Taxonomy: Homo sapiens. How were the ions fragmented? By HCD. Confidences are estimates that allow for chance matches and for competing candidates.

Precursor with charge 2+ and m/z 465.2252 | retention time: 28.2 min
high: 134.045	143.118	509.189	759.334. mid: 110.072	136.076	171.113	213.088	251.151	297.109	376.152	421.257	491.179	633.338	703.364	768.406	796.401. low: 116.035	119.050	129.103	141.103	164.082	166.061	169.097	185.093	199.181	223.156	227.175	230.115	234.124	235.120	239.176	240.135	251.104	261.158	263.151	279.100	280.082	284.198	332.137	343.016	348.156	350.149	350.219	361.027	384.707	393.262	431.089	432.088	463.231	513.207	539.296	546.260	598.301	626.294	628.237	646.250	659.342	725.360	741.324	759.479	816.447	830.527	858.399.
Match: AVIHPDYD
Match probability: 99%
Alternatives: none
Monoisotopic mass: 928.4290 Da | Backbone bonds with an ion: 6 of 7 | Observed mass: 928.436 Da | Order not fixed by the main ion series: P5-D6
Fragment ions: a2 = 143.118; y4 = 509.189; y1 = 134.045; y6 = 759.334; b2 = 171.113; b6 = 633.338; int(IH) = 251.151; imm. Y = 136.076; b7 = 796.401; b4 = 421.257; y2 = 297.109; int(PD) = 213.088; imm. H = 110.072; y4-H2O = 491.179; a7 = 768.406; int(PDY) = 376.152; y6-H2O = 741.324; y1-H2O = 116.035; int(IHPD) = 463.231; y5-H2O = 628.237; a4 = 393.262; int(HP) = 235.120; y5 = 646.250; int(IH-CO) = 223.156; int(VIH) = 350.219; y7 = 858.399; int(HPD) = 350.149; int(HPDY) = 513.207; y2-H2O = 279.100; int(PD-CO) = 185.093; b3 = 284.198